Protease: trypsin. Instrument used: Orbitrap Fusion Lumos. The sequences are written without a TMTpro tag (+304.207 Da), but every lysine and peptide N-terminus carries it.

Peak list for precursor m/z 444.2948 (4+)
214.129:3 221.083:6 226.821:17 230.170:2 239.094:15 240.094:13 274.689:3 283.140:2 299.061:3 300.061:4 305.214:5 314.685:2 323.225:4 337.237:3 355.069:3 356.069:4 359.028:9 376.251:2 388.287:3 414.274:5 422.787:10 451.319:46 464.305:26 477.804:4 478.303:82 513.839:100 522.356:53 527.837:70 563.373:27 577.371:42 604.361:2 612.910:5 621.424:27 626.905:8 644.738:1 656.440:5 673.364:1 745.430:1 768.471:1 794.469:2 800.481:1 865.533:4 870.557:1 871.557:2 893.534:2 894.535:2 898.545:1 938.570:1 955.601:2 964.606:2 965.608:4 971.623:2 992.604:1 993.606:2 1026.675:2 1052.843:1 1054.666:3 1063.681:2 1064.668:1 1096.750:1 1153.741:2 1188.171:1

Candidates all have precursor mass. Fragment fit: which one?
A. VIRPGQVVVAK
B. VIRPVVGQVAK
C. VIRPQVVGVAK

The answer is VIRPGQVVVAK, option A. Matched b and y ions stand at 12 for A, 7 for B and 7 for C.

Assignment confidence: very high, 99%
Ion assignments: 478.30 -> b6^2; 527.84 -> b7^2; 522.36 -> y2; 451.32 -> y1; 577.37 -> b8^2; 621.42 -> y3; 626.91 -> b9^2; 414.27 -> b5^2; 305.21 -> intact tag; 656.44 -> b3-NH3; 1054.67 -> b7; 337.24 -> b3^2; 283.14 -> PGQ internal; 955.60 -> b6; 1026.68 -> a7; 1153.74 -> b8; 938.57 -> b6-NH3